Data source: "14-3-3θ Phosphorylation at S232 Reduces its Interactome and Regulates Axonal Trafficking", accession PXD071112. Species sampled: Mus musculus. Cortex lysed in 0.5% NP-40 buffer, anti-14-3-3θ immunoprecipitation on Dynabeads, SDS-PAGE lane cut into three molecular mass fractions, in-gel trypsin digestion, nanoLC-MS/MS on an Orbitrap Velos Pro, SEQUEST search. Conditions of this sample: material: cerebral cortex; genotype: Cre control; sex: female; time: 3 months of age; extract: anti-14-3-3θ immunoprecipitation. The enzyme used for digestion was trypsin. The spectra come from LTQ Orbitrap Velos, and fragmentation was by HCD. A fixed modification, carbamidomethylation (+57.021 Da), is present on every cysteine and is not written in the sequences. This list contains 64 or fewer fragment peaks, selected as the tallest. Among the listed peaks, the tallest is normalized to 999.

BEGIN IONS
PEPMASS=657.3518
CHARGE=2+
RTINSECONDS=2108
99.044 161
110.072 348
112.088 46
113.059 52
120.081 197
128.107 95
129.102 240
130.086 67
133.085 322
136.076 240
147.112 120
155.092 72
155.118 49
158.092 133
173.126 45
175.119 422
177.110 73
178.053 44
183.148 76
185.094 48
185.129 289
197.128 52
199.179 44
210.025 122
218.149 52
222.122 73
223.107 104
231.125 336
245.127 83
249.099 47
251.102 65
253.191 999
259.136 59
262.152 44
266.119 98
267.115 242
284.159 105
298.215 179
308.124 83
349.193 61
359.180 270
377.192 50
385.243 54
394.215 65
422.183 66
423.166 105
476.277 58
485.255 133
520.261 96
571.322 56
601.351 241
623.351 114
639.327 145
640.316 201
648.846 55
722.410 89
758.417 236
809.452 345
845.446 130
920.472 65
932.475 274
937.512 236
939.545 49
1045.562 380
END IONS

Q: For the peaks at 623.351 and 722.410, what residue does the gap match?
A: Observed 99.059, residue mass 99.068, matched to valine (V).

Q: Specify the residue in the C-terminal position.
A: Arginine, i.e. R.

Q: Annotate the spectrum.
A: 175.119 is y1, 110.072 is Imm-H, 809.452 is y7, 359.180 is b3-H2O, 937.512 is y8, 120.081 is Imm-F, 158.092 is y1-NH3, 623.351 is y5, 223.107 is b2-NH3, 722.410 is y6, 222.122 is b2-H2O, 920.472 is y8-NH3, 349.193 is a3, 259.136 is y2-NH3, 476.277 is y4, 648.846 is parent-NH3^2, 377.192 is b3, 112.088 is Imm-R-NH3

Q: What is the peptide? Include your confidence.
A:
- (pyro)-QKHQSVFTVTR (near certain)

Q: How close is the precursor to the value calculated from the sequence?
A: That is an error of +0.2 ppm, since the calculated m/z is 657.3517.

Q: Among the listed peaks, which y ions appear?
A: y1, y4, y5, y6, y7 and y8.

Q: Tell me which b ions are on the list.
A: b3.